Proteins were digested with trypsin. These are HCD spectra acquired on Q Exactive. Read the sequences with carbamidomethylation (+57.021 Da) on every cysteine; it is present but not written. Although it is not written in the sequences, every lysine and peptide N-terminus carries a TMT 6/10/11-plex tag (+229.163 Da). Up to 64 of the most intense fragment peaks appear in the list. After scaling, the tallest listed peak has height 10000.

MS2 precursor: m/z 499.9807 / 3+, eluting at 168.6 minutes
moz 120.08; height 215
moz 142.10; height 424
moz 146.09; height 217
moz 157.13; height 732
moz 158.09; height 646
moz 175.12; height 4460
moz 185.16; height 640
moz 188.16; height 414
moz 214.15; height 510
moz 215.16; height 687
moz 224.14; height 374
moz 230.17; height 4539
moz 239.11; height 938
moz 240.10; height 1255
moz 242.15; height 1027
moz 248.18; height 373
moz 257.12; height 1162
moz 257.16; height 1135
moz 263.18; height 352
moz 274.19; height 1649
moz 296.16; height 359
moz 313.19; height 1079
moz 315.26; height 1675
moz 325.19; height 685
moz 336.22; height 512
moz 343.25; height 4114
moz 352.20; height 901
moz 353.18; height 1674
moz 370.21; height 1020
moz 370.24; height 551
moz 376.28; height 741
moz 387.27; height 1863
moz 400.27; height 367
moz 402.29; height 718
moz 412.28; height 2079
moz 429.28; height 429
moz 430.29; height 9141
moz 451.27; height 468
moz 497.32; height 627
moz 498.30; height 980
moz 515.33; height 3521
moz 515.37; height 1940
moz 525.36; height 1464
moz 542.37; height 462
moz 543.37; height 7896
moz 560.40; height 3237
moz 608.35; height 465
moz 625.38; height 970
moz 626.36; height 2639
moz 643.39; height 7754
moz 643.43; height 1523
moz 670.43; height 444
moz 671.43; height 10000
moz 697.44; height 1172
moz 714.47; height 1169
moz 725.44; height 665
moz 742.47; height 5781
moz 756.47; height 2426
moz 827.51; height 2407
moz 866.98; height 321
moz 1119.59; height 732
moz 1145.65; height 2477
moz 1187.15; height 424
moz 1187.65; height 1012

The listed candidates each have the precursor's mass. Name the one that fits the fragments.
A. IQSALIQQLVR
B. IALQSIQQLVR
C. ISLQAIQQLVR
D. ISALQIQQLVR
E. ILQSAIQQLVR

Pick C, ISLQAIQQLVR.

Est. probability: 99%
Annotation:
671.43	b4
430.29	b2
543.37	b3
643.39	y5
742.47	b5
230.17	cleaved tag
175.12	y1
343.25	b1
515.33	y4
626.36	y5-NH3
756.47	y6
827.51	y7
412.28	b2-H2O
515.37	a3
387.27	y3
315.26	a1
274.19	y2
643.43	a4
525.36	b3-H2O
714.47	a5
257.12	internal QQ
257.16	y2-NH3
242.15	internal LQ
370.21	internal IQQ
498.30	y4-NH3
402.29	a2
725.44	b5-NH3
158.09	y1-NH3
497.32	y4-H2O
370.24	y3-NH3
214.15	internal LQ-CO